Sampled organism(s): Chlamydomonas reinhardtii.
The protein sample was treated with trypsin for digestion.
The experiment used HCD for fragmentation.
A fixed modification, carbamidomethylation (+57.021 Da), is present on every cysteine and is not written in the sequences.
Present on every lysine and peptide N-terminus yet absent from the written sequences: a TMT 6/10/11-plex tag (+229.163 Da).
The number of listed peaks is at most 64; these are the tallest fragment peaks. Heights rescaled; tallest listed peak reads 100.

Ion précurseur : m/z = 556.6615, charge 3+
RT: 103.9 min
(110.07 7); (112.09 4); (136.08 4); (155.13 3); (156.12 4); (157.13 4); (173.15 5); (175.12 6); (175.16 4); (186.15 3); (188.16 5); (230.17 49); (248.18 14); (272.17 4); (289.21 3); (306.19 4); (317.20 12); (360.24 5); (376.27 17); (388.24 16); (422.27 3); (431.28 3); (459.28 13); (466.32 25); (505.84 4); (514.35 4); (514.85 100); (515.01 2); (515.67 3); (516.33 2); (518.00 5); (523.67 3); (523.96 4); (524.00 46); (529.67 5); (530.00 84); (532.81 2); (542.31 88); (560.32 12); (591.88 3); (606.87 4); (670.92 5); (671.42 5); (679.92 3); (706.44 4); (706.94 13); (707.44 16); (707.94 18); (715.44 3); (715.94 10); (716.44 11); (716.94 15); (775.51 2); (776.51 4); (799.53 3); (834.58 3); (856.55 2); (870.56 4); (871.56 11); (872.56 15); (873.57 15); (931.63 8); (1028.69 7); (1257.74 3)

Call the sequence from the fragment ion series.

Charge 3+ and m/z 556.6615 put the neutral mass of the precursor at 1666.963 Da.

Reading from the C-terminal end, the y series starts at water plus a proton (19.018):
y1 376.27: +357.25 = K(+229.16)
y3 834.58: +458.31 = a gap that may be K(+229.16) + T (this step gives no order)
y4 931.63: +97.05 = P
y5 1028.69: +97.06 = P
How far from the last y ion to MH+? 639.28 = a stretch that the mass alone does not identify

b-ion ladder, read starting at the N-terminus, from a single proton (1.007):
b1 317.20: +316.19 = S with the terminal +229.16
b2 388.24: +71.04 = A
b3 459.28: +71.04 = A

Given the precursor mass, the b ion at 459.28 and the y ion at 1028.69 break bonds that are 181.01 apart: T(+79.97)

Combined: SAAT[Phospho]PP[458.31]K. These steps give only the mass of each gap.

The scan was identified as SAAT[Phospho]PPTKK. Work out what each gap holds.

- TK[TMT6plex]: calculated 458.306, observed 458.31
Peptide mass: 1666.963 Da (calculated).

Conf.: 99%
Peak labels:
whole tag	230.17
a1+	289.21
b1+	317.20
a2+	360.24
y1+	376.27
b2+	388.24
a3+	431.28
b3+	459.28
y4++	466.32
y5-H2O++	505.84
y5++	514.85
precursor-H3PO4+++	524.00
b4-H3PO4+	542.31
y7-H3PO4++	591.88
y3+	834.58
y4+	931.63
y5+	1028.69